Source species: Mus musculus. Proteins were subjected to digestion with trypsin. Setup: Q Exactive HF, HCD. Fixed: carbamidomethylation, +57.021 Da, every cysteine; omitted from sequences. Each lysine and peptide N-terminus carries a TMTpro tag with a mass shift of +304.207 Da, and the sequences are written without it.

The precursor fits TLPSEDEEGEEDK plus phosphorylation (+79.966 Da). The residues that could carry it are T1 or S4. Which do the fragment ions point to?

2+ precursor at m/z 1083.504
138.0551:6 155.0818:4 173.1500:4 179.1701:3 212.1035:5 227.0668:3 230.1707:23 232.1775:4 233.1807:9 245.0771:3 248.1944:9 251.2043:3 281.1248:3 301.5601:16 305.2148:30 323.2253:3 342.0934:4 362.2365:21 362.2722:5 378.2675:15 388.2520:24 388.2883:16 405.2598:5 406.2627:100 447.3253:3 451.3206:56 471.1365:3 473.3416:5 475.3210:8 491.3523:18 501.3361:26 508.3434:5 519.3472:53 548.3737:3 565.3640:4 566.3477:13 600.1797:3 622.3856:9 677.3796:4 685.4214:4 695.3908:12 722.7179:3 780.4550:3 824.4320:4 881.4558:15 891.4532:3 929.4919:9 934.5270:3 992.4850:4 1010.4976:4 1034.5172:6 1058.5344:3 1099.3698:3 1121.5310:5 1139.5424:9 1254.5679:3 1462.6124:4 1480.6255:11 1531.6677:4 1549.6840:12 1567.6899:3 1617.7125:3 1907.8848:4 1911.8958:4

The observation of b1 at 406.2627 and b2 at 519.3472 is consistent with S4 and inconsistent with T1. The modification is placed on S4, which gives TLPS(+79.97)EDEEGEEDK.

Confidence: almost certain
Assignments: 451.3206 y1, 566.3477 y2, 695.3908 y3, 824.4320 y4, 881.4558 y5, 1010.4976 y6, 1139.5424 y7, 1254.5679 y8, 406.2627 b1, 519.3472 b2, 677.3796 y3-H2O, 992.4850 y6-H2O, 1121.5310 y7-H2O, 1549.6840 y11-H3PO4, 501.3361 b2-H2O, 685.4214 b4-H3PO4, 929.4919 b6-H3PO4, 1058.5344 b7-H3PO4, 1617.7125 b12-H3PO4, 378.2675 a1, 491.3523 a2, 1034.5172 parent-H3PO4^2, 227.0668 internal ED-H2O, 245.0771 internal ED, 305.2148 tag ion